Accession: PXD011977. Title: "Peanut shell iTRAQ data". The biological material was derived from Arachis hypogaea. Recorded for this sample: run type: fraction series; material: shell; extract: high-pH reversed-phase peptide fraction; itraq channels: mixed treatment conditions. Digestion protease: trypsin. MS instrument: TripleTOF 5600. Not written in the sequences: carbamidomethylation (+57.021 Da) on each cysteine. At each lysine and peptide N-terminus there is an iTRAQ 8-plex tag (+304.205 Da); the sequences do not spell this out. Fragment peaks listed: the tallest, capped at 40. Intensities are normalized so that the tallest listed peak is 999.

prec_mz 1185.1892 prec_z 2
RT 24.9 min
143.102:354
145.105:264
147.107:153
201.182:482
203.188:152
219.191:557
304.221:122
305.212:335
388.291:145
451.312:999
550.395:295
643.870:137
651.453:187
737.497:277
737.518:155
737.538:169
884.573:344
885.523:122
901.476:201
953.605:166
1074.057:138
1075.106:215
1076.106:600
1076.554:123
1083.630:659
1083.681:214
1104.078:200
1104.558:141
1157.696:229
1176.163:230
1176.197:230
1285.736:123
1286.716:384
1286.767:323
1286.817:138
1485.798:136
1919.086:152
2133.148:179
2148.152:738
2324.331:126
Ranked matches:
* KFCLEPTSFTVK [99%]
Modifications: only the fixed ones
Elemental formula: C88[13C]21H177N24[15N]3O28S
Calculated monoisotopic mass: 2368.3593 Da
Error: +1.9 ppm
Peaks accounted for: y1 at 451.312, y2 at 550.395, y5 at 885.523, y7 at 1083.630, y10 at 1485.798, b1 at 737.518, b2 at 884.573, b4 at 1157.696, b5 at 1286.716, b11 at 1919.086, b10-18(2+) at 901.476, p-18(2+) at 1176.197, tag ion at 305.212